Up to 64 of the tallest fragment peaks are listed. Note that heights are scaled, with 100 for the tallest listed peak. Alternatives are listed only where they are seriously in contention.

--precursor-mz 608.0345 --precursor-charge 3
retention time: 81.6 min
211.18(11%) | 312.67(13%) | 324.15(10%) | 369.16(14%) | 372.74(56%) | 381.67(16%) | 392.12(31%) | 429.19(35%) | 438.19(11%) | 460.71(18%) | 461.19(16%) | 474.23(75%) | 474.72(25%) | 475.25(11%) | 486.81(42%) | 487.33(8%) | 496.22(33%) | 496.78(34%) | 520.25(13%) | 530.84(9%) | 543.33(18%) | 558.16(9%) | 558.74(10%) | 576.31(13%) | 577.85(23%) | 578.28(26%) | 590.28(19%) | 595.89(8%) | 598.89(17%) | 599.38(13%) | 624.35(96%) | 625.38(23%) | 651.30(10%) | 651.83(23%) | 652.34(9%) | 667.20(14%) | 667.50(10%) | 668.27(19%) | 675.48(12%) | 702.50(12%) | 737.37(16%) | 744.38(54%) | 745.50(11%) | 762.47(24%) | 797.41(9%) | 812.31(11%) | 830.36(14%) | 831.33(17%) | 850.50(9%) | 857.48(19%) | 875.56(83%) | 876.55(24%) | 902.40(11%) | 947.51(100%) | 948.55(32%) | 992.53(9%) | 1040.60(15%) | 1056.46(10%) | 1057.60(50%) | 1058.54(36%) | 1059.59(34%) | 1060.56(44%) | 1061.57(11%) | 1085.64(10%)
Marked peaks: {"y6": 624.35, "y6^2": 312.67, "y7": 737.37, "y7^2": 369.16, "y8": 850.50, "y9": 947.51, "y9^2": 474.23, "y10": 1060.56, "y10^2": 530.84, "b3": 576.31, "b4": 675.48, "b5": 762.47, "b6": 875.56, "b7^2": 486.81, "b8": 1085.64, "b8^2": 543.33, "y6 isotope": 625.38, "b6 isotope": 876.55, "y9 isotope": 948.55, "y10 isotope": 1061.57}
Rank 1: (tmtpro)-GLTVSLPLLPGHGTR (99%)
Modifications: a TMTpro tag on the N-terminus
Precursor mass error: +1.1 ppm
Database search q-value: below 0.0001
Measured neutral mass: 1821.082 Da

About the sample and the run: Species sampled: Streptomyces formicae. The peptides result from digestion with trypsin. Instrument: Orbitrap Eclipse (fragmentation by CID). Fragments were measured at unit resolution, so match them within 0.5 m/z.